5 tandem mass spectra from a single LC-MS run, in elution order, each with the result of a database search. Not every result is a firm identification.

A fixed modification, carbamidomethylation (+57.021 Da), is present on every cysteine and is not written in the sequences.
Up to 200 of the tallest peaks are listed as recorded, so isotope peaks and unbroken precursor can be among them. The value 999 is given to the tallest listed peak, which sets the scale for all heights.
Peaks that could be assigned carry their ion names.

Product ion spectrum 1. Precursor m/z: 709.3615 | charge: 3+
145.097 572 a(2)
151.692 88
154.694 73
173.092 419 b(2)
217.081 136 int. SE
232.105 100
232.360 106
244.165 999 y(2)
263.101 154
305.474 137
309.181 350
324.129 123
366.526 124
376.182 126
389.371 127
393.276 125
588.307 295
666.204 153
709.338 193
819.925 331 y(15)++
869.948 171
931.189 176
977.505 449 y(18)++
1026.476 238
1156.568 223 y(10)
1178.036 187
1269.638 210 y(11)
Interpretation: TASEVNAAILTSQSHEKDPK
Chance of being right: 0.90
Competing matches: n/a
Mods: none; Theoretical neutral mass: 2125.0651 Da; Observed mass: 2125.063 Da

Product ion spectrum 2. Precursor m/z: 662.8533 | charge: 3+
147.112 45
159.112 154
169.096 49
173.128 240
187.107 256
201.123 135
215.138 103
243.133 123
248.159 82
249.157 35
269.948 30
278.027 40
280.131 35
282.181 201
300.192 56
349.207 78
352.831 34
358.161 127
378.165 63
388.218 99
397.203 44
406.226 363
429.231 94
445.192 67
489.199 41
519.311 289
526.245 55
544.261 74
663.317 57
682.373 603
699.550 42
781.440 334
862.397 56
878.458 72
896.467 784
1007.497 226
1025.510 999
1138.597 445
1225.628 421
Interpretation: no confident match
Observed mass: 1985.538 Da
Part of the spectrum fits: VSLEDVYLGTTK (2+, m/z 662.85): y(1) 147.112, b(2) 187.107, y(2) 248.159, b(3) 300.192, y(3) 349.207, b(4) 429.231, y(5) 519.311, b(5) 544.261, y(6) 682.373, y(7) 781.440, y(8) 896.467, y(9) 1025.510, y(10) 1138.597, y(11) 1225.628

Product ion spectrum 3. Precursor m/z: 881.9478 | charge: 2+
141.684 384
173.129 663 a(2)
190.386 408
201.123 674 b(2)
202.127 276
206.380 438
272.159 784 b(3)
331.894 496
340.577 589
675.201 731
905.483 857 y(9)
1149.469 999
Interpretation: SIAVDGSDILTAAMEAAK
Chance of being right: 0.60
Competing matches: n/a
Observed mass: 1761.881 Da

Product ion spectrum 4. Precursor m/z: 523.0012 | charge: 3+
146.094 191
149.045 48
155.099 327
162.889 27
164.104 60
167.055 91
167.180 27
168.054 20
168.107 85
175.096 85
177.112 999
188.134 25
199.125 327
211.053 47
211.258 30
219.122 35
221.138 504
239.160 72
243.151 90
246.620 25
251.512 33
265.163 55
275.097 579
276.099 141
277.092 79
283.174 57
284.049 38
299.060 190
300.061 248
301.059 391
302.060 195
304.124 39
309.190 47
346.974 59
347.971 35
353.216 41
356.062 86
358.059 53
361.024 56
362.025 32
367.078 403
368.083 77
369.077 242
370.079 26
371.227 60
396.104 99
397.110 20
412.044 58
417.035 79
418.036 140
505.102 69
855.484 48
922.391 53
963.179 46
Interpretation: no confident match
Observed mass: 1565.982 Da

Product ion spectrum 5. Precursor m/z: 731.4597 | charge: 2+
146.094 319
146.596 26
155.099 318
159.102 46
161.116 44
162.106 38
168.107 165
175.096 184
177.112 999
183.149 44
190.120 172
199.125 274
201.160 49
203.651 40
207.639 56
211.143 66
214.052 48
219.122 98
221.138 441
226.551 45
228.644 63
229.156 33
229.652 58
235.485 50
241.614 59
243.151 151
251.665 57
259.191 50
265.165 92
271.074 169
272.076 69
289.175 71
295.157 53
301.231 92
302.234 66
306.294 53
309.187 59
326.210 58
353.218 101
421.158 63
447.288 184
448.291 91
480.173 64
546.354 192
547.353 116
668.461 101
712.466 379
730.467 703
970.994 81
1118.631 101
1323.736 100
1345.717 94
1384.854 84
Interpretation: not identified
Observed mass: 1460.905 Da

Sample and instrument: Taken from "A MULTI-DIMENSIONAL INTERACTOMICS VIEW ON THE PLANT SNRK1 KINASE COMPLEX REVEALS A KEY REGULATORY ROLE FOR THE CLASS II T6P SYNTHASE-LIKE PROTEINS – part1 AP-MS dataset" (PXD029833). Sampled organism(s): Arabidopsis thaliana. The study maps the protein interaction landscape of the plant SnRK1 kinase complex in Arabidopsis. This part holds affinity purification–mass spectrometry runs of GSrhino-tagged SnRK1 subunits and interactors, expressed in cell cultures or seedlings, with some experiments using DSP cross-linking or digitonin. The enzyme used for digestion was trypsin.